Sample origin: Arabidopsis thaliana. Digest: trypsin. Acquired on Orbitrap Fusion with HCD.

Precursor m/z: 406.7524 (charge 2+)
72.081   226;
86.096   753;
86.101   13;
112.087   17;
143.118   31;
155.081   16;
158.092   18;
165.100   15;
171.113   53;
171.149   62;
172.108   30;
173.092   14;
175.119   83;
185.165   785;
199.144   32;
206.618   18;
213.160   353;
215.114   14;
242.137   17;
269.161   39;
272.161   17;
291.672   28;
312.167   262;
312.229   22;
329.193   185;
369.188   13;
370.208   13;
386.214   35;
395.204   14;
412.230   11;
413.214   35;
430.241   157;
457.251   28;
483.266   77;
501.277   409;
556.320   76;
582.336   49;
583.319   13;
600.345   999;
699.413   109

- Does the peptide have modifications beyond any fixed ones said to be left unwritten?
  No reportable modification.

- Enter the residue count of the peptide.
  It contains 8 residues.

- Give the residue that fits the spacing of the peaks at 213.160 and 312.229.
  Subtraction gives 99.069, which matches the residue mass of valine (V) (99.068).

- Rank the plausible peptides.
  IVVATPGR (prob. 99%)

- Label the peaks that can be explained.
  y1 175.119
y3 329.193
y4 430.241
y5 501.277
y6 600.345
y7 699.413
b2 213.160
b3 312.229
y1-17 158.092
y2-17 215.114
y3-17 312.167
y4-18 412.230
y4-17 413.214
y4-18^2 206.618
y5-18 483.266
y5-18^2 242.137
y6-18 582.336
y6-17 583.319
y6-18^2 291.672
a2 185.165
VA-28 internal 143.118
PG internal 155.081
VA internal 171.113
VV-28 internal 171.149
AT internal 173.092
VV internal 199.144
VAT internal 272.161
V immonium 72.081
L/I immonium 86.096
R-17 immonium 112.087

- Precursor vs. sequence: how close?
  Calculated m/z: 406.7531; error: -1.6 ppm.

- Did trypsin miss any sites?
  Zero missed sites.

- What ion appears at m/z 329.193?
  What appears at m/z 329.193 is y3, namely the last 3 residues (PGR), charge 1+.

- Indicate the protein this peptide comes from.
  DEAD-box ATP-dependent RNA helicase 24 (RH24, O22907), residues 354 to 361 (other genes whose proteins hold it: 26).